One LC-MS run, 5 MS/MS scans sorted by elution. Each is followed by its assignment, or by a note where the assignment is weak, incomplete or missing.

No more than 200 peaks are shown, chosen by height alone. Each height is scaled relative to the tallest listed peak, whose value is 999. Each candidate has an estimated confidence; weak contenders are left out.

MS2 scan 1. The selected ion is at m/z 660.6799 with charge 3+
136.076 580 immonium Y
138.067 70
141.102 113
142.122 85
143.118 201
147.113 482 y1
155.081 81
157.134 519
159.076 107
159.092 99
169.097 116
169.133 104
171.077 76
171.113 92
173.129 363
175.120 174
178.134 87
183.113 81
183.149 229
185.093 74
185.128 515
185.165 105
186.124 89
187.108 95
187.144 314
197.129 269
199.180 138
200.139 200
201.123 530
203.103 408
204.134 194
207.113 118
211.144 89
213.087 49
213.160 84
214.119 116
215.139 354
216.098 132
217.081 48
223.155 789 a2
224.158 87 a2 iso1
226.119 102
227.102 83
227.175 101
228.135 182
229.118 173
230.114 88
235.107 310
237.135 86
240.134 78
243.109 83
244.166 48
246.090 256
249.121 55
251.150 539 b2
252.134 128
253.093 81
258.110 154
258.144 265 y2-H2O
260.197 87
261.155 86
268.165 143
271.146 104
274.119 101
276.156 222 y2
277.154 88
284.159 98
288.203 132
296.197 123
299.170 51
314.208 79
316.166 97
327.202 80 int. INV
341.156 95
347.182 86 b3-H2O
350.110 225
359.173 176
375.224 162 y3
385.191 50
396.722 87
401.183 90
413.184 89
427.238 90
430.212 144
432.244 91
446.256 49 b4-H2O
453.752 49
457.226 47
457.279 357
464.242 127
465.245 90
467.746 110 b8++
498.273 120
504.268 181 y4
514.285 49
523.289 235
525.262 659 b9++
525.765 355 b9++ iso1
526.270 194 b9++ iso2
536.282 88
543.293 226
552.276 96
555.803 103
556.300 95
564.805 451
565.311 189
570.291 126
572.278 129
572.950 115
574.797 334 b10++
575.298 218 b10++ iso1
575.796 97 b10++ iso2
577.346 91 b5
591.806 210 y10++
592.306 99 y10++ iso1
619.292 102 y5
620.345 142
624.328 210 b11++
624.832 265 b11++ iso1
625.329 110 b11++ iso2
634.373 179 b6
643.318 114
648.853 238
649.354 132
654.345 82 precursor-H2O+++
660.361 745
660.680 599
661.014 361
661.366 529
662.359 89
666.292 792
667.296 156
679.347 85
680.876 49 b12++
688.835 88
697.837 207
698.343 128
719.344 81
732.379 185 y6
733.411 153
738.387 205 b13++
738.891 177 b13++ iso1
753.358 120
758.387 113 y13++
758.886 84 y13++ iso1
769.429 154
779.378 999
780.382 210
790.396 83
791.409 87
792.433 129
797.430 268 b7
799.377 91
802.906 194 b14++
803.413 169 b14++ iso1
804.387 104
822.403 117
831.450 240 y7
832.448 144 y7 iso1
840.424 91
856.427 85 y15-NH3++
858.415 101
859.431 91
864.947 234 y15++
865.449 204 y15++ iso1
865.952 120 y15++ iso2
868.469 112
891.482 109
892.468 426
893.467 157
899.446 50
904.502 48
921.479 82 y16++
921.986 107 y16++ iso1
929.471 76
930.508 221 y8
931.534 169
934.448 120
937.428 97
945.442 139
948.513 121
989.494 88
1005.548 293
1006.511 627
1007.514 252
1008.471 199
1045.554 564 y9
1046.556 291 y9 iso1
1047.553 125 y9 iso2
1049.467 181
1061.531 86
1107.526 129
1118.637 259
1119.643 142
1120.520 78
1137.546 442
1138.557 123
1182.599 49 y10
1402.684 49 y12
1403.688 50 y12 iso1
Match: HINVLGYHDVVIDEVEK selected as M+1 [very high, 99%]
Molecular formula: C89H139N23O28 | Theoretical neutral mass: 1978.0160 Da | Bond coverage: 15 of 16

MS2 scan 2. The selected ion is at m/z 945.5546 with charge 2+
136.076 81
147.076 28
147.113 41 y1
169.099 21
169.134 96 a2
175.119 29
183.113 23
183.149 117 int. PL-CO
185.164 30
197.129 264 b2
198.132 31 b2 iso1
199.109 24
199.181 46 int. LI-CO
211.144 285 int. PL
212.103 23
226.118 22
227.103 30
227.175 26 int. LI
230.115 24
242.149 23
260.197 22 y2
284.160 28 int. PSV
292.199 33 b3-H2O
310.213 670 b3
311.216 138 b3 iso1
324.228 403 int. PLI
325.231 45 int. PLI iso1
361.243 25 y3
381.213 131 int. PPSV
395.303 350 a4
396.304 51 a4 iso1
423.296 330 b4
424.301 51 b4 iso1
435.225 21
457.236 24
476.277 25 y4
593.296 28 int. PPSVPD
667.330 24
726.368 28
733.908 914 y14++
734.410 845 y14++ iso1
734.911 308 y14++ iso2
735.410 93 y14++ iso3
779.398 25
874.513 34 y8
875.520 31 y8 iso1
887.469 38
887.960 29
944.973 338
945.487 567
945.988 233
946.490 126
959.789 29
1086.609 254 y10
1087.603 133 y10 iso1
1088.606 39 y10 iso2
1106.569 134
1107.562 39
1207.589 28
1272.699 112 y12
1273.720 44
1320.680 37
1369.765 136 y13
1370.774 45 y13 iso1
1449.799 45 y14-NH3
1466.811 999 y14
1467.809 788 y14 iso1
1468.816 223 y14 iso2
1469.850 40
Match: VPLIPPSVPDSVLVDTLK selected as M+1 [very high, 99%]
Molecular formula: C88H149N19O26 | Theoretical neutral mass: 1888.0921 Da | Bond coverage: 11 of 17

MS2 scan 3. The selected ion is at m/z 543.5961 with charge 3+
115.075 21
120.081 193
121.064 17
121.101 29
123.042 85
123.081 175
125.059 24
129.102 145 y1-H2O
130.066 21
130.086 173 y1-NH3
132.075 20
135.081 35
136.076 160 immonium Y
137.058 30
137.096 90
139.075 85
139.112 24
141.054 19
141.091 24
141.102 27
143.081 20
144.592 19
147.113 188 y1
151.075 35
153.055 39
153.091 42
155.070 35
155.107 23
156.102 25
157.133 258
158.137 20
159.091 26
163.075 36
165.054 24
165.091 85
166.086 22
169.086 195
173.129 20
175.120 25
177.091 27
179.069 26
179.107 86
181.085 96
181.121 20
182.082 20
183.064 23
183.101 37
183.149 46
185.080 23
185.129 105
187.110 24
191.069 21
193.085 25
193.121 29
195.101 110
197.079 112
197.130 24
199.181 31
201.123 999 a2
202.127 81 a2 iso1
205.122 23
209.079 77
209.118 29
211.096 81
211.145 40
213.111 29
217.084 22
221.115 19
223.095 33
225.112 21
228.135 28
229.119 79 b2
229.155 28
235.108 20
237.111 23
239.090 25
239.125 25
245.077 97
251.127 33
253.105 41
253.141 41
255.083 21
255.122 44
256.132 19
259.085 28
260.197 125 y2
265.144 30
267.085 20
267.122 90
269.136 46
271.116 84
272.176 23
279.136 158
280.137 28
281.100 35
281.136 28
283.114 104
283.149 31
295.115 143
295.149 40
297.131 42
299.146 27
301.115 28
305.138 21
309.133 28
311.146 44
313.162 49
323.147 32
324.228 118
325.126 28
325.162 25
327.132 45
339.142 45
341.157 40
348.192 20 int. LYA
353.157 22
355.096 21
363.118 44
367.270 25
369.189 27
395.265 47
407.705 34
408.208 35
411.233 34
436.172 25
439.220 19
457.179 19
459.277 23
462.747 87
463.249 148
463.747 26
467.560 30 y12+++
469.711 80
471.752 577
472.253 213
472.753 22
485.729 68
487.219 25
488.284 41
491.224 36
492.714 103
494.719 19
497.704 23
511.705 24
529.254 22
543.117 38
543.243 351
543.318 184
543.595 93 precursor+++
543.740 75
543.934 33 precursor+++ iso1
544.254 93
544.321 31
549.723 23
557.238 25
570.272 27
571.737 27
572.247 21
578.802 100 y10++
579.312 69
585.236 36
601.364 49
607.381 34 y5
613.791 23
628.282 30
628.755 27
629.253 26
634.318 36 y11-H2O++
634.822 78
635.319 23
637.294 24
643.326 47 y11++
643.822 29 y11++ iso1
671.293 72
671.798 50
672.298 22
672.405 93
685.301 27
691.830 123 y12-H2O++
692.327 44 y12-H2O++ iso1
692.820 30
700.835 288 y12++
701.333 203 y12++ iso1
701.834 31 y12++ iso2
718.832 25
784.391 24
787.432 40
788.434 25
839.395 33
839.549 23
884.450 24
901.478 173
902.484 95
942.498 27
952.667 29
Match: DLDEVDPSLYAILK with a calcium ion in place of two protons (+37.947 Da); the site is not settled [low, 40%]

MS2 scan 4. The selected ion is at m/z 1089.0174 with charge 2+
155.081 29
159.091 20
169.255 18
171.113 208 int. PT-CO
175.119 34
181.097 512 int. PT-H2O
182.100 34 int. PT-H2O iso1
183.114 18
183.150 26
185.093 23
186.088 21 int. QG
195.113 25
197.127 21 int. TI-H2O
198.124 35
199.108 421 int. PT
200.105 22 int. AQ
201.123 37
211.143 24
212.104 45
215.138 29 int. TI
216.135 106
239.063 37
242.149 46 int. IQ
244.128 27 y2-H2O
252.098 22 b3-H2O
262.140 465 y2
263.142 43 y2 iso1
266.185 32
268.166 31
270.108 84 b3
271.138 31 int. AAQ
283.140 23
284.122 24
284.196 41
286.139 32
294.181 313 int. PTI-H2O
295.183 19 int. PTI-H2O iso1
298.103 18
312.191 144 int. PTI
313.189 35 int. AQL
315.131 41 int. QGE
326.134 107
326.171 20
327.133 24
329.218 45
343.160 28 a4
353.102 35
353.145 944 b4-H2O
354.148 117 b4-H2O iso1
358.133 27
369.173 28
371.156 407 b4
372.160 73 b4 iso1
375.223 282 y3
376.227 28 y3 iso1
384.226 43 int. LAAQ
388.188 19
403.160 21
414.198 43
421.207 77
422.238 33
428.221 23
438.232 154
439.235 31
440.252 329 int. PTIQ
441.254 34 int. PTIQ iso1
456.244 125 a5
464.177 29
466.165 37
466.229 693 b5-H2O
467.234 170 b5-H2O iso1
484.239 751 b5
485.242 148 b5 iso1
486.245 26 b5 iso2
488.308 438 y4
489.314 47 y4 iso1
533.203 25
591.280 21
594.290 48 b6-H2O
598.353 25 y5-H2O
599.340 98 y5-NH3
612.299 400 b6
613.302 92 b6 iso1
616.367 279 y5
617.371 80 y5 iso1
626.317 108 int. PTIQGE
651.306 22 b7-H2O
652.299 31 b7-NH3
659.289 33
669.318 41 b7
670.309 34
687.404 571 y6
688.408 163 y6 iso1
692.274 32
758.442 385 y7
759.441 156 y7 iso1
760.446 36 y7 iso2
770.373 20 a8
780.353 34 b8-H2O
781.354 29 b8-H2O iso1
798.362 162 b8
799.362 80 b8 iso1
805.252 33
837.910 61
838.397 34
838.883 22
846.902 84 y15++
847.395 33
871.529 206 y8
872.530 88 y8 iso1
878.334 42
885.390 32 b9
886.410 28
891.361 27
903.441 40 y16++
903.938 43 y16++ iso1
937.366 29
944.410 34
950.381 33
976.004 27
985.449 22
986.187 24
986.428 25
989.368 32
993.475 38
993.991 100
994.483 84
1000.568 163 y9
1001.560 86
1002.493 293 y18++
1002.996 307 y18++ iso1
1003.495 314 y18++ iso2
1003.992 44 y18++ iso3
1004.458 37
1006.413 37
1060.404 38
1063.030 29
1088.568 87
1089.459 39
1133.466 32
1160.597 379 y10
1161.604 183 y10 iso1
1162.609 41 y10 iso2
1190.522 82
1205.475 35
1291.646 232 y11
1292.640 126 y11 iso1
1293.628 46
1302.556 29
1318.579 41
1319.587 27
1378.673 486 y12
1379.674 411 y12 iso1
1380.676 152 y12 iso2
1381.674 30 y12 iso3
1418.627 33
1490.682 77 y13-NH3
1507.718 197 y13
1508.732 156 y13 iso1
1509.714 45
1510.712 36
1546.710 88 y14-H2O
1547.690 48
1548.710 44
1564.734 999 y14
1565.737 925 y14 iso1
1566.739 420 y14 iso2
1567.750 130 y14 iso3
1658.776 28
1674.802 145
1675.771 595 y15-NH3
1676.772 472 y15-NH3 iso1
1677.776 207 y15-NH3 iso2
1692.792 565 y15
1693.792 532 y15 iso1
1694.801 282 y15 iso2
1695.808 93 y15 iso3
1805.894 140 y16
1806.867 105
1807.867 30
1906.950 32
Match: GDPTIQGESMC[+57.0215]ELAAQLIDK selected as M+1 [very high, 99%]
Molecular formula: C90H150N24O34S2 | Theoretical neutral mass: 2175.0188 Da | Bond coverage: 17 of 19

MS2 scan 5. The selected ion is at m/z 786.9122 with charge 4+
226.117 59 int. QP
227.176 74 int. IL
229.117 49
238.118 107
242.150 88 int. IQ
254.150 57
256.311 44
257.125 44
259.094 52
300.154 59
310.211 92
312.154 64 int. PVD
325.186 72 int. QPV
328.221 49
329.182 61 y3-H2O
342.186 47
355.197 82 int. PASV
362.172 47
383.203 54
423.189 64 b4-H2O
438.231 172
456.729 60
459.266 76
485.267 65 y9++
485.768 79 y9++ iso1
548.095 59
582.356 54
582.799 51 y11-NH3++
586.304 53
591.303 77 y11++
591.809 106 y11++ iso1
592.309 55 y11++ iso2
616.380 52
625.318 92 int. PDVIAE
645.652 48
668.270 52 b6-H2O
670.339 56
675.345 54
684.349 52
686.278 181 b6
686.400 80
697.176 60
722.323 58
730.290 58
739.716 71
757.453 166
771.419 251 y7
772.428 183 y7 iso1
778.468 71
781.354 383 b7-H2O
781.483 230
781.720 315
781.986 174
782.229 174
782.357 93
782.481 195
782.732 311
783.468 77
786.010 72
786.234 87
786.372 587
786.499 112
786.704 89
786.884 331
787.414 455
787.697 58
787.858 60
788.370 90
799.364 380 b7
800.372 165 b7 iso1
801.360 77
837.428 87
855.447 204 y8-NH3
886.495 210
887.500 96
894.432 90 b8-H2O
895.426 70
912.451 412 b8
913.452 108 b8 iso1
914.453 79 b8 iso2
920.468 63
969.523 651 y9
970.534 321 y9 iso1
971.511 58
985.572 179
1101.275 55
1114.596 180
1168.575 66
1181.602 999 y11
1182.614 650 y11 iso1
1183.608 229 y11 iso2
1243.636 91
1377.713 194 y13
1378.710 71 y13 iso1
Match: EPVDMNILPASVTASIQPVPDPTPDVIAEK selected as M+1 [low, 60%]

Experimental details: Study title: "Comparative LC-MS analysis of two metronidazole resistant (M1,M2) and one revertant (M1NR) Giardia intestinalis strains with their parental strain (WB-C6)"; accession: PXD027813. Source species: Giardia lamblia ATCC 50803. Proteomic comparison of two UV-mutagenesis-derived, in vitro selected metronidazole-resistant Giardia intestinalis lines (M1, M2) and a spontaneous sensitive revertant (M1NR) with their parental line WB-C6, to find changes underlying metronidazole resistance. Four replicates per line were grown without metronidazole; M1 was also grown with 20 µM metronidazole. Recorded for this sample: material: trophozoite cells; medium: TYI-S-33; strain: WB-C6; genotype: parental, metronidazole sensitive. Digest: trypsin. The peptide ions were fragmented by HCD; the mass spectrometer was Q Exactive Plus.